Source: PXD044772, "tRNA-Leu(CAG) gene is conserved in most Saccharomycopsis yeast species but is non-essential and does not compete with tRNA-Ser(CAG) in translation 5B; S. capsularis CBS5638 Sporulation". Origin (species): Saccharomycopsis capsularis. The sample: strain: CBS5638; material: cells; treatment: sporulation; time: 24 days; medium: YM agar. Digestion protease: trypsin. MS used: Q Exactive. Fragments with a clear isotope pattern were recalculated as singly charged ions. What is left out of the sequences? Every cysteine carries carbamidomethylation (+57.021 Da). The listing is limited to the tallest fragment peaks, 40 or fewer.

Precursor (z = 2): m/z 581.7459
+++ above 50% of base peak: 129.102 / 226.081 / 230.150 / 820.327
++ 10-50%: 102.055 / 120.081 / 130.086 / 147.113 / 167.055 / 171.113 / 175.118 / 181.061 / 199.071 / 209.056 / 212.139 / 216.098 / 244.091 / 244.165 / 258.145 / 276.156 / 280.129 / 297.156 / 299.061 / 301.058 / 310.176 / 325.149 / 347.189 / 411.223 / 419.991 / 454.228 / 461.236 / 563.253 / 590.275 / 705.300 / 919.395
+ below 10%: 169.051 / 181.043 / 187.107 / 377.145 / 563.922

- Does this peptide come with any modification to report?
  No modification to report.

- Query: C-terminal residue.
  The residue is lysine (K).

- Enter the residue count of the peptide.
  The peptide has 10 residues.

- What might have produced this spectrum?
  QDDDDLNAEK, probability 0.99

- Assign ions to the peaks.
  147.113 y1; 276.156 y2; 347.189 y3; 461.236 y4; 919.395 y8; 244.091 b2; 129.102 y1-H2O; 130.086 y1-NH3; 258.145 y2-H2O; 226.081 b2-H2O; 216.098 a2; 102.055 immonium E

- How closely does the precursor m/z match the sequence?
  theoretical_mz=581.7466; error=-1.1 ppm.

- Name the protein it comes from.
  Peroxin-3 (DASC09_046770, A0AAV5QRZ3, Saccharomycopsis crataegensis), residues 368 to 377.

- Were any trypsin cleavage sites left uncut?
  None.

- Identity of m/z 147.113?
  The ion y1 gives the peak at m/z 147.113; it corresponds to the last residue (K), charge 1+.